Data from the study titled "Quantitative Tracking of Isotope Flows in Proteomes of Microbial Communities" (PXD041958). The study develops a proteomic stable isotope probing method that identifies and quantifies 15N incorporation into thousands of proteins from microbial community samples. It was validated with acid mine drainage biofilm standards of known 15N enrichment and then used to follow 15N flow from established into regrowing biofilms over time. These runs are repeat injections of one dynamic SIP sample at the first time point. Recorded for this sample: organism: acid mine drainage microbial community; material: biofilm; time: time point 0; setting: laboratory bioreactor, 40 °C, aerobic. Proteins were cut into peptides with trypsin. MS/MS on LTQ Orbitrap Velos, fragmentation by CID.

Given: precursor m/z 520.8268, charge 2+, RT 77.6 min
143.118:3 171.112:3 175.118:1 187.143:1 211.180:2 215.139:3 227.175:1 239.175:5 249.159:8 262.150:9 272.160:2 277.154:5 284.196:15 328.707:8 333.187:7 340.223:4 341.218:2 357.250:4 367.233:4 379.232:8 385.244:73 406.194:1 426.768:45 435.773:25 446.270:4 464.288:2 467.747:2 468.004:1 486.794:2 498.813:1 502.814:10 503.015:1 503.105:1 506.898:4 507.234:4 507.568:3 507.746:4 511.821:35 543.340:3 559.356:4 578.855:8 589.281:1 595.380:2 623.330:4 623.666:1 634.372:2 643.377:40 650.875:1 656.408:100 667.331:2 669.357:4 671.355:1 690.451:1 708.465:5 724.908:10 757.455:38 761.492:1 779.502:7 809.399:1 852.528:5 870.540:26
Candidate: GILTPILASR
Confidence: 99%
Formula: C47H85N13O13
Error: +0.1 ppm
Share of listed intensity explained: 76%
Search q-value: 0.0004
Neutral mass: 1039.639 Da
Stretches of unproven order: G1-I2
Peak identities:
- 143.118: a(2)
- 171.112: b(2)
- 175.118: y(1)
- 187.143: internal LT-CO
- 215.139: internal LT
- 227.175: internal IL
- 262.150: y(2)
- 272.160: internal LAS
- 284.196: b(3)
- 328.707: y(6)++
- 333.187: y(3)
- 357.250: a(4)
- 367.233: b(4)-H2O
- 379.232: y(7)++
- 385.244: b(4)
- 426.768: y(8)-H2O++
- 435.773: y(8)++
- 446.270: y(4)
- 464.288: b(5)-H2O
- 511.821: p-H2O++
- 559.356: y(5)
- 595.380: b(6)
- 656.408: y(6)
- 690.451: b(7)-H2O
- 708.465: b(7)
- 757.455: y(7)
- 761.492: b(8)-H2O
- 779.502: b(8)
- 852.528: y(8)-H2O
- 870.540: y(8)